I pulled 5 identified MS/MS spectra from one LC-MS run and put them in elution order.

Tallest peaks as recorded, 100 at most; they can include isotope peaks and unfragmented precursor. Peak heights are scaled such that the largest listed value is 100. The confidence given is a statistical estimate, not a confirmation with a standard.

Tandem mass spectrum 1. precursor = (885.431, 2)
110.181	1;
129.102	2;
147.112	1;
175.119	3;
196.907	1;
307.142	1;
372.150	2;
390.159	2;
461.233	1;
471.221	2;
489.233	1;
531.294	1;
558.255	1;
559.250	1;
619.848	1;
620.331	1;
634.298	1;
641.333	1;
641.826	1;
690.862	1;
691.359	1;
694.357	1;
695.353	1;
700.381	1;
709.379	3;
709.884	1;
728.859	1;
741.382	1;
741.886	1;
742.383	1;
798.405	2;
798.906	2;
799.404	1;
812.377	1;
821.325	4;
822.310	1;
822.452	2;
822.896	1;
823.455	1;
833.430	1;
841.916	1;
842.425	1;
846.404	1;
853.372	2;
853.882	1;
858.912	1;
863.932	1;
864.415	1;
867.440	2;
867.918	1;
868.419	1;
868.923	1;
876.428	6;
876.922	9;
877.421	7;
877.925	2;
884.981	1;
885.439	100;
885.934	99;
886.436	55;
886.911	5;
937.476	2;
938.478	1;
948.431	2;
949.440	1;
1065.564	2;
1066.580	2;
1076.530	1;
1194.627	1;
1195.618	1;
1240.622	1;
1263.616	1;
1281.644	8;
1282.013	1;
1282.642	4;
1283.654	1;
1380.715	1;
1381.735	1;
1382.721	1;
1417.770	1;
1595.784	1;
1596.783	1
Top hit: SSNTVSEKDKYNLER [0.90]
Identified fragments: 175.119 = y1; 372.150 = b4-H2O; 390.159 = b4; 471.221 = b5-H2O; 489.233 = b5; 531.294 = y4; 558.255 = b6-H2O; 641.333 = y10++; 690.862 = y11++; 691.359 = y11++ 13C; 694.357 = y5; 741.382 = y12++; 741.886 = y12++ 13C; 742.383 = y12++ 13C2; 798.405 = y13++; 798.906 = y13++ 13C; 799.404 = y13++ 13C2; 822.452 = y6; 823.455 = y6 13C; 841.916 = y14++; 842.425 = y14++ 13C; 876.428 = p-H2O++; 876.922 = p-NH3++; 877.421 = p-NH3++ 13C; 877.925 = p-NH3++ 13C2; 885.439 = p++; 885.934 = p++ 13C; 886.436 = p++ 13C2; 937.476 = y7; 938.478 = y7 13C; 948.431 = b9; 949.440 = b9 13C; 1065.564 = y8; 1076.530 = b10; 1194.627 = y9; 1263.616 = y10-H2O; 1281.644 = y10; 1282.642 = y10 13C; 1283.654 = y10 13C2; 1380.715 = y11; 1595.784 = b14; 1596.783 = b14 13C

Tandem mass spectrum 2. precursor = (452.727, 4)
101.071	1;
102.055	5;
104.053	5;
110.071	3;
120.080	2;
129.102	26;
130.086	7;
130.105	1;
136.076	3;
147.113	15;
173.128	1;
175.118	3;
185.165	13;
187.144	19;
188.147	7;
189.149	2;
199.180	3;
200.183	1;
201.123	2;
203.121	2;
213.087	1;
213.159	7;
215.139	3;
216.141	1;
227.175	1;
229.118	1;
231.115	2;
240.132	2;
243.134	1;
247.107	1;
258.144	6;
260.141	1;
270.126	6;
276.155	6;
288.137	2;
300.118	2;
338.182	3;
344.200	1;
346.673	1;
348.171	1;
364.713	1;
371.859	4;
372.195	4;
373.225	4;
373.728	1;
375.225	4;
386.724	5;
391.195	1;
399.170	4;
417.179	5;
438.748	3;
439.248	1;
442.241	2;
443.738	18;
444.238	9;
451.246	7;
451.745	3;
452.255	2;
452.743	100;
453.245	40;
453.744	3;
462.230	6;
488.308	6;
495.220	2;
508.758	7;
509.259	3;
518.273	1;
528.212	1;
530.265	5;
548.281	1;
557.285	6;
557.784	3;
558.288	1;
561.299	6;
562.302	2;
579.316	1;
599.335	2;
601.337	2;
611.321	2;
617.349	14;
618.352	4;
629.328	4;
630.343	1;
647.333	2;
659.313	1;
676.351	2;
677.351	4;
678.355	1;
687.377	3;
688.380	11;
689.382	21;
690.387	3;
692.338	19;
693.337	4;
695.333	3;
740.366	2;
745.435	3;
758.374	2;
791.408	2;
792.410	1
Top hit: TVHIEDPDEAAREAVR [0.90]
Identified fragments: 102.055 = immonium E; 110.071 = immonium H; 173.128 = a2; 175.118 = y1; 201.123 = b2; 338.182 = b3; 348.171 = b6++; 371.859 = y10+++; 372.195 = y10+++ 13C; 386.724 = y7++; 442.241 = y8-H2O++; 508.758 = y9++; 509.259 = y9++ 13C; 548.281 = y10-H2O++; 557.285 = y10++; 557.784 = y10++ 13C; 558.288 = y10++ 13C2; 695.333 = b6

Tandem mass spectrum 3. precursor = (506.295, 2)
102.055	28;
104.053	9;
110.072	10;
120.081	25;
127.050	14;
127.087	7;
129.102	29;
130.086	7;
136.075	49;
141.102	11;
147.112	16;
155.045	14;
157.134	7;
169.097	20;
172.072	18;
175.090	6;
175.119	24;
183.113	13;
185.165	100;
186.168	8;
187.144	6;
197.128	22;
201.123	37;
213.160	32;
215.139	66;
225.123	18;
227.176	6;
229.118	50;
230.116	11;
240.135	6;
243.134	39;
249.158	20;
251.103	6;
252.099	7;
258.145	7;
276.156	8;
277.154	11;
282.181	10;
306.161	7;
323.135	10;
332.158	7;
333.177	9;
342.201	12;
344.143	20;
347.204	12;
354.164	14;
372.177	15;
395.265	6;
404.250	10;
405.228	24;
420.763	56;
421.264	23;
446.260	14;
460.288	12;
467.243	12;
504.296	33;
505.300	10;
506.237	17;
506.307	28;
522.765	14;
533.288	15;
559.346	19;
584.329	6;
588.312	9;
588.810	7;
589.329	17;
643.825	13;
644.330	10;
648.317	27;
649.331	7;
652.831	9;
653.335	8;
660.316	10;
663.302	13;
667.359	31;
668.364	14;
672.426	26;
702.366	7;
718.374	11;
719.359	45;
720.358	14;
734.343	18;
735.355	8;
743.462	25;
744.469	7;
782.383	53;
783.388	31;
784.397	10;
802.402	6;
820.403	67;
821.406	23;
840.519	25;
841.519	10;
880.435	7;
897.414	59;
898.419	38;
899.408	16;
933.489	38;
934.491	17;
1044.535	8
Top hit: GNPALILADK [0.90]
Identified fragments: 129.102 = y1-H2O; 130.086 = y1-NH3; 147.112 = y1; 155.045 = b2-NH3; 172.072 = b2; 252.099 = b3-NH3; 323.135 = b4-NH3; 333.177 = y3; 420.763 = y8++; 421.264 = y8++ 13C; 446.260 = y4; 559.346 = y5; 672.426 = y6; 743.462 = y7; 744.469 = y7 13C; 840.519 = y8; 841.519 = y8 13C
Probably co-isolated: LDDYVVMR (2+), giving 175.119 = y1; 229.118 = b2; 306.161 = y2; 344.143 = b3; 405.228 = y3; 504.296 = y4; 667.359 = y5; 782.383 = y6; 897.414 = y7

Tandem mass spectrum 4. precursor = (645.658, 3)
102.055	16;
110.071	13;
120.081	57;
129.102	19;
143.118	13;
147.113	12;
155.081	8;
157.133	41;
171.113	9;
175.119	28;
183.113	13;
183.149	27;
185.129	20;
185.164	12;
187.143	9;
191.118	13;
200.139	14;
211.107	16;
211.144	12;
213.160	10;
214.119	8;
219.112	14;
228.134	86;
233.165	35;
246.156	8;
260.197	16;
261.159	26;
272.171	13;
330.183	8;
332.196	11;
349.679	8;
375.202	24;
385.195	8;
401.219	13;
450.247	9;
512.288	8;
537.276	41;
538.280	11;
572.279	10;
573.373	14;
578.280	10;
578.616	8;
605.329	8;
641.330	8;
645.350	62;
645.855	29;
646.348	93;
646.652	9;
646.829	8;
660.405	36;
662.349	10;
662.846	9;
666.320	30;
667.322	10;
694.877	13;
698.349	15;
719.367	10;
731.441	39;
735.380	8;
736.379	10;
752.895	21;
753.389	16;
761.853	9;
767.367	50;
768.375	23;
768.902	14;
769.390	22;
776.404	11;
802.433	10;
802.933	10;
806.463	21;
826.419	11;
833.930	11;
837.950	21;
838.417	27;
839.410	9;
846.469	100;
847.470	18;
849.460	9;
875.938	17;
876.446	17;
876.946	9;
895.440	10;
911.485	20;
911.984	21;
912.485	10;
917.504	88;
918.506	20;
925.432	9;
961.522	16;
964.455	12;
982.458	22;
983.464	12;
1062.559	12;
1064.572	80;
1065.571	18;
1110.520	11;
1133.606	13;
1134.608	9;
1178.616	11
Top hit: ALPIGPFEGAGSATESFQR [0.99]
Identified fragments: 102.055 = immonium E; 120.081 = immonium F; 157.133 = a2; 175.119 = y1; 185.129 = b2; 450.247 = y3; 512.288 = PIGPF internal; 537.276 = y4; 538.280 = y4 13C; 641.330 = PIGPFE internal; 666.320 = y5; 667.322 = y5 13C; 761.853 = y15-H2O++; 767.367 = y6; 768.375 = y6 13C; 838.417 = y7; 875.938 = y17++; 876.446 = y17++ 13C; 876.946 = y17++ 13C2; 925.432 = y8; 964.455 = y9-H2O; 982.458 = y9; 983.464 = y9 13C; 1110.520 = y11
Probably co-isolated: LNFADASTALLR (2+), giving 228.134 = b2; 375.202 = b3; 573.373 = y5; 660.405 = y6; 731.441 = y7; 846.469 = y8; 917.504 = y9; 1064.572 = y10; 1178.616 = y11

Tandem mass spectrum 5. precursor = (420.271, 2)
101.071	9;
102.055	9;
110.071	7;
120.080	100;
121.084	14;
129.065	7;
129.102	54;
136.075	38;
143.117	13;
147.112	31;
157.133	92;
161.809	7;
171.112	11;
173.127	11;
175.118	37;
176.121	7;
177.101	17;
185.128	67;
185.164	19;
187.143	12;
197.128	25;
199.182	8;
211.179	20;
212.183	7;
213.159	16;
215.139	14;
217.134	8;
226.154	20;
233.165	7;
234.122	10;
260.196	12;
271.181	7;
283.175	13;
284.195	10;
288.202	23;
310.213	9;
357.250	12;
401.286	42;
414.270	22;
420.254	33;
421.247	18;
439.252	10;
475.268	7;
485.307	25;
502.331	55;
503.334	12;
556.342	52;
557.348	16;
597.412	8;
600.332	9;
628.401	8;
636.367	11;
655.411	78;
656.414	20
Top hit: ALVAAGPKL [0.99]
Identified fragments: 157.133 = a2; 185.128 = b2; 260.196 = y2; 283.175 = GPK internal; 284.195 = b3; 357.250 = y3; 414.270 = y4; 485.307 = y5; 556.342 = y6; 557.348 = y6 13C; 655.411 = y7; 656.414 = y7 13C

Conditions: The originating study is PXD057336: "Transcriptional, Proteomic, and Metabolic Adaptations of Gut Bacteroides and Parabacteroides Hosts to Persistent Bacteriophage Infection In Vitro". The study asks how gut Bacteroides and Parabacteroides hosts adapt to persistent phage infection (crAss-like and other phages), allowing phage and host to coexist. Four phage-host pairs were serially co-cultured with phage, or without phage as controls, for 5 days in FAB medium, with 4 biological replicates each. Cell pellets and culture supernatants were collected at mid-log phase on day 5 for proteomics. Proteins were digested with trypsin. How were the spectra acquired? On Orbitrap Exploris 480, using HCD.